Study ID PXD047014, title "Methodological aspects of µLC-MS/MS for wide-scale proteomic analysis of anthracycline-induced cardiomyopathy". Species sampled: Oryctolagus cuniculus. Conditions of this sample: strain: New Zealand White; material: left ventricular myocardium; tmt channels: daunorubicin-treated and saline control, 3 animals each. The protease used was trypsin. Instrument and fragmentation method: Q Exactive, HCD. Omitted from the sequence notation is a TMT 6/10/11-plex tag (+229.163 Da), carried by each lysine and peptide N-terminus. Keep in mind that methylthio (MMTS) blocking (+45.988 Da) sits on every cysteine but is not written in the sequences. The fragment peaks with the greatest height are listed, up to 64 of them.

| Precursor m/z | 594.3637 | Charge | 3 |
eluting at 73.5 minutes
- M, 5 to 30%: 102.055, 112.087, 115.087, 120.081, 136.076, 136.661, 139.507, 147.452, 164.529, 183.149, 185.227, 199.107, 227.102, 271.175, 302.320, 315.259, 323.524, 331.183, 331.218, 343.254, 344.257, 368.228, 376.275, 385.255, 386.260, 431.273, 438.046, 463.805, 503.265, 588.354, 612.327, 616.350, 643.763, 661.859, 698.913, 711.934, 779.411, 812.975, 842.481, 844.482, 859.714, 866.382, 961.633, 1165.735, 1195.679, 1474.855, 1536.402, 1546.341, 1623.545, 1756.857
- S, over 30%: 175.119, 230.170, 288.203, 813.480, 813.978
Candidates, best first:
* ESGLYFLKPLR | 99%
Mods: only the fixed ones
Chemical formula: C79[13C]8H139N17[15N]2O20
Precursor error: +2.2 ppm
Share of listed intensity explained: 50%
Backbone bonds with an ion: 7 of 10
Protein: Fibrinogen gamma chain (FGG, A0A5F9CEA5)
Protein's organism: Oryctolagus cuniculus
Order taken from the database: S2-G3, F6-K8
Fragment matches: 230.170: tag ion; 288.203: y2; 175.119: y1; 136.076: immonium Y; 616.350: b4; 368.228: y3-NH3; 120.081: immonium F; 698.913: b8(2+); 711.934: y10(2+); 503.265: b3; 1165.735: y7; 779.411: b5; 588.354: precursor-H2O(3+); 271.175: y2-NH3; 385.255: y3; 112.087: immonium R-NH3; 331.218: a1; 102.055: immonium E